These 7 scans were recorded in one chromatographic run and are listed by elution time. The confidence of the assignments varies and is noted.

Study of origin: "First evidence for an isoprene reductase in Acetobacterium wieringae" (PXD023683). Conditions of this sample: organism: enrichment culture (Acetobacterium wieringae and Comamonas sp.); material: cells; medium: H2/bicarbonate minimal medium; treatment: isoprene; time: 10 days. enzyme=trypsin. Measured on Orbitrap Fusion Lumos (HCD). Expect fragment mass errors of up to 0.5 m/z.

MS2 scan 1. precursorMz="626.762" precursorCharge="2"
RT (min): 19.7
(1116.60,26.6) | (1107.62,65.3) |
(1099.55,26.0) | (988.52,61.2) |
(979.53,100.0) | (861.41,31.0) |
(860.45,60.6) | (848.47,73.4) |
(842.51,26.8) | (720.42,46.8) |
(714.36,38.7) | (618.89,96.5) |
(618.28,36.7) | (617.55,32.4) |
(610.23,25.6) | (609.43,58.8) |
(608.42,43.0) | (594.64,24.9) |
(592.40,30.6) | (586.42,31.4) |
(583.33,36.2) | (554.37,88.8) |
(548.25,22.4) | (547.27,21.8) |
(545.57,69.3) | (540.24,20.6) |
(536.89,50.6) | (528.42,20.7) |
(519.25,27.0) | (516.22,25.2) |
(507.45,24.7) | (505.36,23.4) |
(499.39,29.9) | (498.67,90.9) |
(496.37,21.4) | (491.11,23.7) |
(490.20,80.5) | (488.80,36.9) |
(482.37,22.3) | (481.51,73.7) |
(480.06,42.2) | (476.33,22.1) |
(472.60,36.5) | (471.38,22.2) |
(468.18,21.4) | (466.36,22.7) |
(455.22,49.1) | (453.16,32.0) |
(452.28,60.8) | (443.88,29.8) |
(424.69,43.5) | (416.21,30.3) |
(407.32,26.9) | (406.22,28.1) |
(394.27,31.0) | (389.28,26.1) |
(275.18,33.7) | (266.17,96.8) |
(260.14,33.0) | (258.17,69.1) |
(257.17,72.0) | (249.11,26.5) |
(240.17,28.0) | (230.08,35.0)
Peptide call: no reliable match

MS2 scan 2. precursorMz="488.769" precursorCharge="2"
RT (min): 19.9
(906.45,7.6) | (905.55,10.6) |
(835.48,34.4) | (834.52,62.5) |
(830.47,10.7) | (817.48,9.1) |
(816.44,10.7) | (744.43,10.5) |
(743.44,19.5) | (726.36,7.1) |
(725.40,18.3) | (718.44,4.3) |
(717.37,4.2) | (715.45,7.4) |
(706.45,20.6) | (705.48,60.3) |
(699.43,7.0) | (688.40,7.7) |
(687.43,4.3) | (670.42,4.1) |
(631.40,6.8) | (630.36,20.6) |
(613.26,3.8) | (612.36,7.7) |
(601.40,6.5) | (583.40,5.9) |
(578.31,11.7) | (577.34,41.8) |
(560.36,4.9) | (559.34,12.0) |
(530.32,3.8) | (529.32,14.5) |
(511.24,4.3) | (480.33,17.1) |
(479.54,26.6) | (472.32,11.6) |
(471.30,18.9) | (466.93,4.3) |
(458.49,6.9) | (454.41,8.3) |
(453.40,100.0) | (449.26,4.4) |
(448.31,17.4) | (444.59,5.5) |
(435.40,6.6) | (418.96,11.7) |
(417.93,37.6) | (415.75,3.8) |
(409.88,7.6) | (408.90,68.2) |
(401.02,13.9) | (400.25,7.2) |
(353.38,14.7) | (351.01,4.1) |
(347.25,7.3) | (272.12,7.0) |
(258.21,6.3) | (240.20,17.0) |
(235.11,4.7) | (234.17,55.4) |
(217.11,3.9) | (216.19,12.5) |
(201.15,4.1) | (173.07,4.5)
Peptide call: AAEKETISK (confidence 0.99)
Theoretical neutral mass: 975.5237 Da
Peaks accounted for:
(906.45,7.6) [y8+i] | (905.55,10.6) [y8] |
(835.48,34.4) [y7+i] | (834.52,62.5) [y7] |
(830.47,10.7) [b8] | (817.48,9.1) [?] |
(816.44,10.7) [y7-H2O] | (744.43,10.5) [b7+i] |
(743.44,19.5) [b7] | (726.36,7.1) [?] |
(725.40,18.3) [b7-H2O] | (718.44,4.3) [?] |
(717.37,4.2) [?] | (715.45,7.4) [a7] |
(706.45,20.6) [y6+i] | (705.48,60.3) [y6] |
(699.43,7.0) [?] | (688.40,7.7) [y6-NH3] |
(687.43,4.3) [y6-H2O] | (670.42,4.1) [?] |
(631.40,6.8) [b6+i] | (630.36,20.6) [b6] |
(613.26,3.8) [?] | (612.36,7.7) [b6-H2O] |
(601.40,6.5) [?] | (583.40,5.9) [?] |
(578.31,11.7) [y5+i] | (577.34,41.8) [y5] |
(560.36,4.9) [?] | (559.34,12.0) [y5-H2O] |
(530.32,3.8) [b5+i] | (529.32,14.5) [b5] |
(511.24,4.3) [b5-H2O] | (480.33,17.1) [?] |
(479.54,26.6) [?] | (472.32,11.6) [?] |
(471.30,18.9) [?] | (466.93,4.3) [?] |
(458.49,6.9) [?] | (454.41,8.3) [?] |
(453.40,100.0) [y8(2+)] | (449.26,4.4) [y4+i] |
(448.31,17.4) [y4] | (444.59,5.5) [?] |
(435.40,6.6) [?] | (418.96,11.7) [?] |
(417.93,37.6) [y7(2+)] | (415.75,3.8) [?] |
(409.88,7.6) [?] | (408.90,68.2) [y7-H2O(2+)] |
(401.02,13.9) [?] | (400.25,7.2) [b4] |
(353.38,14.7) [y6(2+)] | (351.01,4.1) [?] |
(347.25,7.3) [y3] | (272.12,7.0) [b3] |
(258.21,6.3) [?] | (240.20,17.0) [?] |
(235.11,4.7) [?] | (234.17,55.4) [y2] |
(217.11,3.9) [?] | (216.19,12.5) [y2-H2O] |
(201.15,4.1) [?] | (173.07,4.5) [?]

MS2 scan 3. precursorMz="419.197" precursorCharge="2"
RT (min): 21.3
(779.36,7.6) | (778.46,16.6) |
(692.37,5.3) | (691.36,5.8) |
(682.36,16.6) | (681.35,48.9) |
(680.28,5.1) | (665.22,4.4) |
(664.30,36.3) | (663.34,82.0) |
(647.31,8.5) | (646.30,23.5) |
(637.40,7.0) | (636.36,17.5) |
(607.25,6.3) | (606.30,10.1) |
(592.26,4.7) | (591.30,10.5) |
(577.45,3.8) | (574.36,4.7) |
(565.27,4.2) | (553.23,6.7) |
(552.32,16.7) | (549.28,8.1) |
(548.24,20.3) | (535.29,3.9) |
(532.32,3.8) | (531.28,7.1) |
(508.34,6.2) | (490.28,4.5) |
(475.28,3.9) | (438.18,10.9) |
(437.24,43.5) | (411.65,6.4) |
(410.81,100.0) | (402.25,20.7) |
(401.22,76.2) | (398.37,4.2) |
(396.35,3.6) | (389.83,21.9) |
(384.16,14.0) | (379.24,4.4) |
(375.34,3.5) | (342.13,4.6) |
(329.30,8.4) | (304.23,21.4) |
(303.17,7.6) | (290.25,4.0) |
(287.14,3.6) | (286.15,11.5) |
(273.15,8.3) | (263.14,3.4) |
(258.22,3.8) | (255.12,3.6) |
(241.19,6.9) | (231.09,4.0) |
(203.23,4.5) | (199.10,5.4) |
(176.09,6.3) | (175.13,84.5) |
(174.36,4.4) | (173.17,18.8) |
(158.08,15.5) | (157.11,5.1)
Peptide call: TGNGAFDR (confidence 0.55)
Peaks accounted for:
(779.36,7.6) [?] | (778.46,16.6) [?] |
(692.37,5.3) [?] | (691.36,5.8) [?] |
(682.36,16.6) [?] | (681.35,48.9) [?] |
(680.28,5.1) [?] | (665.22,4.4) [?] |
(664.30,36.3) [b7+i] | (663.34,82.0) [b7] |
(647.31,8.5) [b7-NH3+i] | (646.30,23.5) [b7-NH3] |
(637.40,7.0) [?] | (636.36,17.5) [?] |
(607.25,6.3) [?] | (606.30,10.1) [?] |
(592.26,4.7) [?] | (591.30,10.5) [?] |
(577.45,3.8) [?] | (574.36,4.7) [?] |
(565.27,4.2) [y5] | (553.23,6.7) [?] |
(552.32,16.7) [?] | (549.28,8.1) [b6+i] |
(548.24,20.3) [b6] | (535.29,3.9) [?] |
(532.32,3.8) [?] | (531.28,7.1) [b6-NH3] |
(508.34,6.2) [y4] | (490.28,4.5) [y4-H2O] |
(475.28,3.9) [?] | (438.18,10.9) [y3+i] |
(437.24,43.5) [y3] | (411.65,6.4) [?] |
(410.81,100.0) [?] | (402.25,20.7) [b5+i] |
(401.22,76.2) [b5] | (398.37,4.2) [?] |
(396.35,3.6) [?] | (389.83,21.9) [?] |
(384.16,14.0) [b5-NH3] | (379.24,4.4) [?] |
(375.34,3.5) [?] | (342.13,4.6) [?] |
(329.30,8.4) [?] | (304.23,21.4) [?] |
(303.17,7.6) [?] | (290.25,4.0) [y2] |
(287.14,3.6) [?] | (286.15,11.5) [?] |
(273.15,8.3) [b3] | (263.14,3.4) [?] |
(258.22,3.8) [?] | (255.12,3.6) [b3-H2O] |
(241.19,6.9) [?] | (231.09,4.0) [?] |
(203.23,4.5) [?] | (199.10,5.4) [?] |
(176.09,6.3) [?] | (175.13,84.5) [y1] |
(174.36,4.4) [?] | (173.17,18.8) [?] |
(158.08,15.5) [y1-NH3] | (157.11,5.1) [y1-H2O]

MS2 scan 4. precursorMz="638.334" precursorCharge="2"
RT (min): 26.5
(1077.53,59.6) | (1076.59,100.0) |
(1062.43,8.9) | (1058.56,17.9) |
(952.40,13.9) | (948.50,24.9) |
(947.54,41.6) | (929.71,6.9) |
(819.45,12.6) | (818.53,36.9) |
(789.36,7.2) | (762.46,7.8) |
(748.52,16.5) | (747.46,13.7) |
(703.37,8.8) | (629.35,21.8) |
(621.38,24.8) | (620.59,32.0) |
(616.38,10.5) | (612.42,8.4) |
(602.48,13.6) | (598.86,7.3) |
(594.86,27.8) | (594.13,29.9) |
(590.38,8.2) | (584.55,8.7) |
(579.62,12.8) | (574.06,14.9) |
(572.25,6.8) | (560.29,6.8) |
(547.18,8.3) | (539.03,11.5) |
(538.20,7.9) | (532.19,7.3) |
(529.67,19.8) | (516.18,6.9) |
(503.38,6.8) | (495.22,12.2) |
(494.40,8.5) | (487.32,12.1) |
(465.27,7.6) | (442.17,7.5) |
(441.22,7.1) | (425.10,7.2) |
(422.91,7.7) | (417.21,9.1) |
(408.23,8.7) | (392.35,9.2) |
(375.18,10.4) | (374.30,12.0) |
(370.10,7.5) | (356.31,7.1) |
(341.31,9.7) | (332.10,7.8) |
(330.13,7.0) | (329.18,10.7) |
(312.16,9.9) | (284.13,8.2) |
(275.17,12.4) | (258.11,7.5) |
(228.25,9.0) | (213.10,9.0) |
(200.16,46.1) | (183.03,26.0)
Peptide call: AQEEAMEIVKK (confidence 0.99)
Theoretical neutral mass: 1274.6540 Da
Peaks accounted for:
(1077.53,59.6) [y9+i] | (1076.59,100.0) [y9] |
(1062.43,8.9) [?] | (1058.56,17.9) [y9-H2O] |
(952.40,13.9) [?] | (948.50,24.9) [y8+i] |
(947.54,41.6) [y8] | (929.71,6.9) [?] |
(819.45,12.6) [y7+i] | (818.53,36.9) [y7] |
(789.36,7.2) [b7] | (762.46,7.8) [?] |
(748.52,16.5) [?] | (747.46,13.7) [y6] |
(703.37,8.8) [?] | (629.35,21.8) [precursor-H2O(2+)] |
(621.38,24.8) [?] | (620.59,32.0) [?] |
(616.38,10.5) [y5] | (612.42,8.4) [?] |
(602.48,13.6) [?] | (598.86,7.3) [?] |
(594.86,27.8) [?] | (594.13,29.9) [?] |
(590.38,8.2) [?] | (584.55,8.7) [?] |
(579.62,12.8) [?] | (574.06,14.9) [?] |
(572.25,6.8) [?] | (560.29,6.8) [?] |
(547.18,8.3) [?] | (539.03,11.5) [y9(2+)] |
(538.20,7.9) [?] | (532.19,7.3) [?] |
(529.67,19.8) [?] | (516.18,6.9) [?] |
(503.38,6.8) [?] | (495.22,12.2) [?] |
(494.40,8.5) [?] | (487.32,12.1) [y4] |
(465.27,7.6) [y8-H2O(2+)] | (442.17,7.5) [?] |
(441.22,7.1) [b4-NH3] | (425.10,7.2) [?] |
(422.91,7.7) [?] | (417.21,9.1) [?] |
(408.23,8.7) [?] | (392.35,9.2) [?] |
(375.18,10.4) [?] | (374.30,12.0) [y3] |
(370.10,7.5) [?] | (356.31,7.1) [y3-H2O] |
(341.31,9.7) [?] | (332.10,7.8) [?] |
(330.13,7.0) [?] | (329.18,10.7) [b3] |
(312.16,9.9) [b3-NH3] | (284.13,8.2) [?] |
(275.17,12.4) [y2] | (258.11,7.5) [y2-NH3] |
(228.25,9.0) [?] | (213.10,9.0) [?] |
(200.16,46.1) [b2] | (183.03,26.0) [b2-NH3]

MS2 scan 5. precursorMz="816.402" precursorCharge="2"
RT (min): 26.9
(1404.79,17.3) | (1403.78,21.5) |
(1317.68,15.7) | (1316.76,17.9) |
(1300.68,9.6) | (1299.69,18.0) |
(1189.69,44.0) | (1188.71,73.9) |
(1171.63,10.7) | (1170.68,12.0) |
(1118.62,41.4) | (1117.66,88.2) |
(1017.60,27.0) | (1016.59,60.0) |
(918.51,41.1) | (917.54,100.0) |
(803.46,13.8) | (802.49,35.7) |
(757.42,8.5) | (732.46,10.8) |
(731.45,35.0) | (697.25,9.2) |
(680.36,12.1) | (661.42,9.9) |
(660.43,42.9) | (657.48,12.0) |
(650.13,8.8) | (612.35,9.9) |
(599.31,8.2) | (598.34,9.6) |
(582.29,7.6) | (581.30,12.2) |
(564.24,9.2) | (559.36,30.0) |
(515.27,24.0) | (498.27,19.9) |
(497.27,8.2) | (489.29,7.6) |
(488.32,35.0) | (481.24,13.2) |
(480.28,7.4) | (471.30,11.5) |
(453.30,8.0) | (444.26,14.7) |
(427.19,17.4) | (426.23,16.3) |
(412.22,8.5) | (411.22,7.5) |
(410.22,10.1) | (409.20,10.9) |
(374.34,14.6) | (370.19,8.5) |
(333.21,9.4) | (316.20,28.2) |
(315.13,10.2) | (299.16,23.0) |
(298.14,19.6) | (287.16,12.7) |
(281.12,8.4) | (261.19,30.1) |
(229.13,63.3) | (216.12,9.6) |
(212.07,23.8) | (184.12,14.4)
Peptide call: NNSQATVDAATANINK (confidence 0.99)
Theoretical neutral mass: 1630.7911 Da
Peaks accounted for:
(1404.79,17.3) [y14+i] | (1403.78,21.5) [y14] |
(1317.68,15.7) [y13+i] | (1316.76,17.9) [y13] |
(1300.68,9.6) [y13-NH3+i] | (1299.69,18.0) [y13-NH3] |
(1189.69,44.0) [y12+i] | (1188.71,73.9) [y12] |
(1171.63,10.7) [?] | (1170.68,12.0) [y12-H2O] |
(1118.62,41.4) [y11+i] | (1117.66,88.2) [y11] |
(1017.60,27.0) [y10+i] | (1016.59,60.0) [y10] |
(918.51,41.1) [y9+i] | (917.54,100.0) [y9] |
(803.46,13.8) [y8+i] | (802.49,35.7) [y8] |
(757.42,8.5) [?] | (732.46,10.8) [y7+i] |
(731.45,35.0) [y7] | (697.25,9.2) [?] |
(680.36,12.1) [?] | (661.42,9.9) [y6+i] |
(660.43,42.9) [y6] | (657.48,12.0) [?] |
(650.13,8.8) [?] | (612.35,9.9) [?] |
(599.31,8.2) [?] | (598.34,9.6) [b6-H2O] |
(582.29,7.6) [?] | (581.30,12.2) [?] |
(564.24,9.2) [?] | (559.36,30.0) [y5] |
(515.27,24.0) [b5] | (498.27,19.9) [b5-NH3] |
(497.27,8.2) [b5-H2O] | (489.29,7.6) [y4+i] |
(488.32,35.0) [y4] | (481.24,13.2) [?] |
(480.28,7.4) [?] | (471.30,11.5) [y4-NH3] |
(453.30,8.0) [?] | (444.26,14.7) [b4] |
(427.19,17.4) [b4-NH3] | (426.23,16.3) [b4-H2O] |
(412.22,8.5) [?] | (411.22,7.5) [?] |
(410.22,10.1) [?] | (409.20,10.9) [?] |
(374.34,14.6) [y3] | (370.19,8.5) [?] |
(333.21,9.4) [?] | (316.20,28.2) [b3] |
(315.13,10.2) [?] | (299.16,23.0) [b3-NH3] |
(298.14,19.6) [b3-H2O] | (287.16,12.7) [?] |
(281.12,8.4) [?] | (261.19,30.1) [y2] |
(229.13,63.3) [b2] | (216.12,9.6) [?] |
(212.07,23.8) [b2-NH3] | (184.12,14.4) [?]

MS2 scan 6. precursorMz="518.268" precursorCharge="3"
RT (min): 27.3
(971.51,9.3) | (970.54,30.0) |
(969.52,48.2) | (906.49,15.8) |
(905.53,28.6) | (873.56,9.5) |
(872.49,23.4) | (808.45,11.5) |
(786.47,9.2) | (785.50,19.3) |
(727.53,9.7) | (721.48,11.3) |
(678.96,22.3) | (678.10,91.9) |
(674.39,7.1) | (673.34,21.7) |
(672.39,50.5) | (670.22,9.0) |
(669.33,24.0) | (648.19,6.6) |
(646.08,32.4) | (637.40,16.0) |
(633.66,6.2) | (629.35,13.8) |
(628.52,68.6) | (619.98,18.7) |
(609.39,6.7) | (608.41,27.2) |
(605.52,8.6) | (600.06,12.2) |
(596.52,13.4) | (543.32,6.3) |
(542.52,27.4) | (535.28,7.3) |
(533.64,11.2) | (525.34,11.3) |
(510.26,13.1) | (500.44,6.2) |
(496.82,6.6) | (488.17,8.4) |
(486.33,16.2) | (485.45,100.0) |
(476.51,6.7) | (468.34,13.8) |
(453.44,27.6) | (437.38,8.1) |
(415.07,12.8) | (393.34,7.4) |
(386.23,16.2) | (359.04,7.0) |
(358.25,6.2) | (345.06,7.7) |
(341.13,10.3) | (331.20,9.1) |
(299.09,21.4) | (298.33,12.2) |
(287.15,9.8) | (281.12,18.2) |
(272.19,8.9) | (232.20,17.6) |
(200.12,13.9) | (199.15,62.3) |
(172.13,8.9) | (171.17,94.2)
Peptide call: VVVGDNPSLGM[+15.9949]HVGR (confidence 0.99)
Theoretical neutral mass: 1551.7828 Da
Peaks accounted for:
(971.51,9.3) [?] | (970.54,30.0) [y9+i] |
(969.52,48.2) [y9] | (906.49,15.8) [?] |
(905.53,28.6) [?] | (873.56,9.5) [y8+i] |
(872.49,23.4) [y8] | (808.45,11.5) [?] |
(786.47,9.2) [y7+i] | (785.50,19.3) [y7] |
(727.53,9.7) [y14(2+)] | (721.48,11.3) [?] |
(678.96,22.3) [?] | (678.10,91.9) [y13(2+)] |
(674.39,7.1) [?] | (673.34,21.7) [y6+i] |
(672.39,50.5) [y6] | (670.22,9.0) [?] |
(669.33,24.0) [?] | (648.19,6.6) [?] |
(646.08,32.4) [?] | (637.40,16.0) [?] |
(633.66,6.2) [?] | (629.35,13.8) [?] |
(628.52,68.6) [y12(2+)] | (619.98,18.7) [?] |
(609.39,6.7) [?] | (608.41,27.2) [?] |
(605.52,8.6) [?] | (600.06,12.2) [y11(2+)] |
(596.52,13.4) [?] | (543.32,6.3) [?] |
(542.52,27.4) [y10(2+)] | (535.28,7.3) [?] |
(533.64,11.2) [?] | (525.34,11.3) [?] |
(510.26,13.1) [?] | (500.44,6.2) [?] |
(496.82,6.6) [?] | (488.17,8.4) [?] |
(486.33,16.2) [?] | (485.45,100.0) [y9(2+)] |
(476.51,6.7) [y9-H2O(2+)] | (468.34,13.8) [y4] |
(453.44,27.6) [?] | (437.38,8.1) [?] |
(415.07,12.8) [?] | (393.34,7.4) [y7(2+)] |
(386.23,16.2) [?] | (359.04,7.0) [?] |
(358.25,6.2) [?] | (345.06,7.7) [?] |
(341.13,10.3) [b7(2+)] | (331.20,9.1) [y3] |
(299.09,21.4) [?] | (298.33,12.2) [b3] |
(287.15,9.8) [?] | (281.12,18.2) [?] |
(272.19,8.9) [?] | (232.20,17.6) [y2] |
(200.12,13.9) [?] | (199.15,62.3) [b2] |
(172.13,8.9) [?] | (171.17,94.2) [a2]

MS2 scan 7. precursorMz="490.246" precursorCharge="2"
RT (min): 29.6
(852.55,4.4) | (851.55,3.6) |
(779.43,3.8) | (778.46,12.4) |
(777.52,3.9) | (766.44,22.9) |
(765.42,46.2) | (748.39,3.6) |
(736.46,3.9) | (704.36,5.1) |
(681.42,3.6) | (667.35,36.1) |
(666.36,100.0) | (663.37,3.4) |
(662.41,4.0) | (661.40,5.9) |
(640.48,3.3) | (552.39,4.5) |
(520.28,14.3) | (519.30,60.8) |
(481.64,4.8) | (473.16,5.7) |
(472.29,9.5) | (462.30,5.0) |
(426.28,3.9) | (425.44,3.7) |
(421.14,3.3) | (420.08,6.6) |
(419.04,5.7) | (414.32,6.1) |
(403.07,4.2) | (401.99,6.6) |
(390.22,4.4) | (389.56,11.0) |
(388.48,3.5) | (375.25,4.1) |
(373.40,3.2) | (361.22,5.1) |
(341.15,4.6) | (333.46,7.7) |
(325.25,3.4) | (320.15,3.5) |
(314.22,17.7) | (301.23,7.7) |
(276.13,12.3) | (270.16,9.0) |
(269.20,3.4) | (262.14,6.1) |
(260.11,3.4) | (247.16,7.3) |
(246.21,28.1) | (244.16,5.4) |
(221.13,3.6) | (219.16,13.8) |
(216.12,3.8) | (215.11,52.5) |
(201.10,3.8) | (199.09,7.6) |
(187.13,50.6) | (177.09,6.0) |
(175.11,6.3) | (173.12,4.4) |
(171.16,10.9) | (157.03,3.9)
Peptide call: DVVFGTDAR (confidence 0.99)
Theoretical neutral mass: 978.4771 Da
Peaks accounted for:
(852.55,4.4) [?] | (851.55,3.6) [?] |
(779.43,3.8) [?] | (778.46,12.4) [?] |
(777.52,3.9) [?] | (766.44,22.9) [y7+i] |
(765.42,46.2) [y7] | (748.39,3.6) [y7-NH3] |
(736.46,3.9) [?] | (704.36,5.1) [?] |
(681.42,3.6) [?] | (667.35,36.1) [y6+i] |
(666.36,100.0) [y6] | (663.37,3.4) [?] |
(662.41,4.0) [?] | (661.40,5.9) [?] |
(640.48,3.3) [?] | (552.39,4.5) [?] |
(520.28,14.3) [y5+i] | (519.30,60.8) [y5] |
(481.64,4.8) [?] | (473.16,5.7) [?] |
(472.29,9.5) [?] | (462.30,5.0) [y4] |
(426.28,3.9) [?] | (425.44,3.7) [?] |
(421.14,3.3) [?] | (420.08,6.6) [?] |
(419.04,5.7) [?] | (414.32,6.1) [?] |
(403.07,4.2) [?] | (401.99,6.6) [?] |
(390.22,4.4) [?] | (389.56,11.0) [?] |
(388.48,3.5) [?] | (375.25,4.1) [?] |
(373.40,3.2) [?] | (361.22,5.1) [y3] |
(341.15,4.6) [?] | (333.46,7.7) [?] |
(325.25,3.4) [?] | (320.15,3.5) [?] |
(314.22,17.7) [b3] | (301.23,7.7) [?] |
(276.13,12.3) [?] | (270.16,9.0) [?] |
(269.20,3.4) [?] | (262.14,6.1) [?] |
(260.11,3.4) [?] | (247.16,7.3) [?] |
(246.21,28.1) [y2] | (244.16,5.4) [?] |
(221.13,3.6) [?] | (219.16,13.8) [?] |
(216.12,3.8) [?] | (215.11,52.5) [b2] |
(201.10,3.8) [?] | (199.09,7.6) [?] |
(187.13,50.6) [a2] | (177.09,6.0) [?] |
(175.11,6.3) [y1] | (173.12,4.4) [?] |
(171.16,10.9) [?] | (157.03,3.9) [?]